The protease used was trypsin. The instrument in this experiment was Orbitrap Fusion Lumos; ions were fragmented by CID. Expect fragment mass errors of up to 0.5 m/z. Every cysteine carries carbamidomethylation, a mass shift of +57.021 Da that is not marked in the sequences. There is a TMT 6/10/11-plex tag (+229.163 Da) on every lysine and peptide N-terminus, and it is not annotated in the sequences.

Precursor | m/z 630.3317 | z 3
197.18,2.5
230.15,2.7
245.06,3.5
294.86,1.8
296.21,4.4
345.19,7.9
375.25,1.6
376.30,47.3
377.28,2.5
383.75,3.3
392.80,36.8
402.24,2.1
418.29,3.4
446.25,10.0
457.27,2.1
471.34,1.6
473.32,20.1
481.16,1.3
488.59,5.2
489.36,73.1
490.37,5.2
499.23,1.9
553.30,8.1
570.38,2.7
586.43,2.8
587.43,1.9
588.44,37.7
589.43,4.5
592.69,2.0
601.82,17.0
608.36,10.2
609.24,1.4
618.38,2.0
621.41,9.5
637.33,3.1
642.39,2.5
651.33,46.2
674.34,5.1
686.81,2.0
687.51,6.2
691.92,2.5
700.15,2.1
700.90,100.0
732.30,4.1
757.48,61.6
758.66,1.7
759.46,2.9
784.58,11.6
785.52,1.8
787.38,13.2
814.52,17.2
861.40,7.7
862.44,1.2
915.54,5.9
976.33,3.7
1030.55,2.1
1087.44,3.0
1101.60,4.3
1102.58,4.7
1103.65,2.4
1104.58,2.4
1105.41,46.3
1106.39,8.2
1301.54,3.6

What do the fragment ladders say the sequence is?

With m/z 630.3317 and charge 3+, the precursor has a neutral mass of 1887.973 Da.

y series, C-terminal end first, starting from the mass of water plus a proton (19.018):
y1 376.30: +357.28 = K(+229.16)
y2 489.36: +113.06 = L/I
y3 588.44: +99.08 = V
y4 687.51: +99.07 = V
y5 784.58: +97.07 = P
Last y ion to whole peptide (MH+): 1104.40 = a gap, not read here

b ladder from the N-terminus, baseline proton = 1.007:
b? 732.30: +731.29 = a gap, not read here
b? 861.40: +129.10 = E
b? 976.33: +114.93 = D
b? 1105.41: +129.08 = E
b? 1301.54: +196.13 = a mass that would fit P + V
Beyond the last b ion, up to the whole peptide (MH+, less water): 569.43 = a gap, not read here

Putting the steps together: (731.29 Da)EDEPVVLK. This is not a full sequence. Read L as L or I.

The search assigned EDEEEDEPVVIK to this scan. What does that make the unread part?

731.29: [TMT6plex]-EDEE, 731.318 by calculation
The peptide's calculated mass is 1887.972 Da.

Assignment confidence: 0.99
Marked peaks: y1 at 376.30, y1 13C at 377.28, y5^2 at 392.80, a2 at 446.25, y2 at 489.36, y2 13C at 490.37, b7^2 at 553.30, y3 at 588.44, y3 13C at 589.43, b8^2 at 601.82, b9-H2O^2 at 642.39, b9^2 at 651.33, y4 at 687.51, b10-H2O^2 at 691.92, b10^2 at 700.90, b4 at 732.30, b11^2 at 757.48, y5 at 784.58, y5 13C at 785.52, b5 at 861.40, b5 13C at 862.44, b6 at 976.33, b7-H2O at 1087.44, b7 at 1105.41, b7 13C at 1106.39, b9 at 1301.54